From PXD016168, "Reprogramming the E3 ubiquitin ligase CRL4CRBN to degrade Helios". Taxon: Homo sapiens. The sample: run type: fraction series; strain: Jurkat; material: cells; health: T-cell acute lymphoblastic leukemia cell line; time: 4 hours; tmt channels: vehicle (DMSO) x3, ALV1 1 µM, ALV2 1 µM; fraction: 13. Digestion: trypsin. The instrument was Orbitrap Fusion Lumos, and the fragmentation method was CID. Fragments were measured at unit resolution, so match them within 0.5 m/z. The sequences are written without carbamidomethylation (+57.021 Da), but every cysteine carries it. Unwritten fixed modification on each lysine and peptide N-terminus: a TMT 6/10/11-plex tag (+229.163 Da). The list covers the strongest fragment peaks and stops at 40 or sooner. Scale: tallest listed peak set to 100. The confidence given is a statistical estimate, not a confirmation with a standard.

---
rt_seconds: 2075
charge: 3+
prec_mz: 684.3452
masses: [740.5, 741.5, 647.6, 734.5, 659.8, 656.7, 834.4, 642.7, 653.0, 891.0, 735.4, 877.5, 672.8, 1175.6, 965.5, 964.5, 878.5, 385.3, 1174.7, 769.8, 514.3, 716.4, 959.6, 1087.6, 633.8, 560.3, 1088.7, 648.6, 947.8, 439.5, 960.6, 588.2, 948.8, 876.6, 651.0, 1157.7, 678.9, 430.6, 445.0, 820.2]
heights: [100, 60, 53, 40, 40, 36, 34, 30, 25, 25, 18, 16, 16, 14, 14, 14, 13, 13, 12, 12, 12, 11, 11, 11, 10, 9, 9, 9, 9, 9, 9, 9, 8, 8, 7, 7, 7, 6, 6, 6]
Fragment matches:
y3	385.3
y7++	439.5
b8++	445.0
y4	514.3
b4	560.3
b11++	588.2
b12-H2O++	647.6
b12++	656.7
y12++	659.8
b6-H2O	716.4
b6	734.5
b6 iso1	735.4
y6	740.5
y6 iso1	741.5
b14++	769.8
y7	877.5
b9	959.6
y8	964.5
b10	1087.6
b11-NH3	1157.7
b11	1174.7
What it could be:
  AAGMSSPGAQSHPEELPR | 99%
Modifications: only the fixed ones
Bond coverage: 9 of 17
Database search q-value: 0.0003
Protein match: Unconventional myosin-IXb (MYO9B, Q13459)
Protein positions: 712-729
Neutral mass: 2050.014 Da
Order not shown by the fragments: A1-M4, P7-G8, P13-E14, L16-R18